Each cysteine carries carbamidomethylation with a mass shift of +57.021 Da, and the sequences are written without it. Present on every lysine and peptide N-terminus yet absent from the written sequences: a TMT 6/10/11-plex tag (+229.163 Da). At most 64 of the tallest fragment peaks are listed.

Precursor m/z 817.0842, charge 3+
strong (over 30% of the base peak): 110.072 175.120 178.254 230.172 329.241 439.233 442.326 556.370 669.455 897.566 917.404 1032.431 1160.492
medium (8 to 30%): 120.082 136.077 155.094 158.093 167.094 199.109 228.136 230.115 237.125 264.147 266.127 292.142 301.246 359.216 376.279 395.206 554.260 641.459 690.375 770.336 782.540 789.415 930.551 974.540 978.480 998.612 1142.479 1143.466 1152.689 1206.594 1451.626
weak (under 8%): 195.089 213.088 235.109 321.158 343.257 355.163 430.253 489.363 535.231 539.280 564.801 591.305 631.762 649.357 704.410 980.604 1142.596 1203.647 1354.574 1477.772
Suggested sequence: VINILDTPGHQDFSEDTYR
Match probability: 0.99
PTMs: only the fixed ones; Chemical formula: C105[13C]4H166N27[15N]O36; Share of listed intensity explained: 74%; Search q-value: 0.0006; Source protein: Peptide chain release factor 3 (prfC, B8G1M0); Protein's organism: Desulfitobacterium hafniense; Precursor neutral mass: 2448.231 Da; Cleavage: one end was not made by the enzyme
Peak annotations:
| m/z | ion |
|---|---|
| 175.120 | y1 |
| 439.233 | y3 |
| 554.260 | y4 |
| 770.336 | y6 |
| 917.404 | y7 |
| 1032.431 | y8 |
| 1160.492 | y9 |
| 1354.574 | y11 |
| 1451.626 | y12 |
| 329.241 | b1 |
| 442.326 | b2 |
| 556.370 | b3 |
| 669.455 | b4 |
| 782.540 | b5 |
| 897.566 | b6 |
| 998.612 | b7 |
| 1152.689 | b9 |
| 158.093 | y1-NH3 |
| 321.158 | y2-NH3 |
| 1142.479 | y9-H2O |
| 1143.466 | y9-NH3 |
| 980.604 | b7-H2O |
| 301.246 | a1 |
| 641.459 | a4 |
| 167.094 | int GH-CO |
| 195.089 | int GH |
| 199.109 | int TP |
| 228.136 | int IN |
| 235.109 | int FS |
| 266.127 | int HQ |
| 292.142 | int PGH |
| 535.231 | int PGHQD |
| 110.072 | immonium H |
| 120.082 | immonium F |
| 136.077 | immonium Y |
| 230.172 | cleaved tag |

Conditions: This one is from Desulfitobacterium hafniense DCB-2. Sample details: strain: DCB-2; material: cells; extract: OFF-Gel peptide fraction; fraction: 01. The digesting enzyme was trypsin. Acquired on Orbitrap Fusion Lumos with HCD.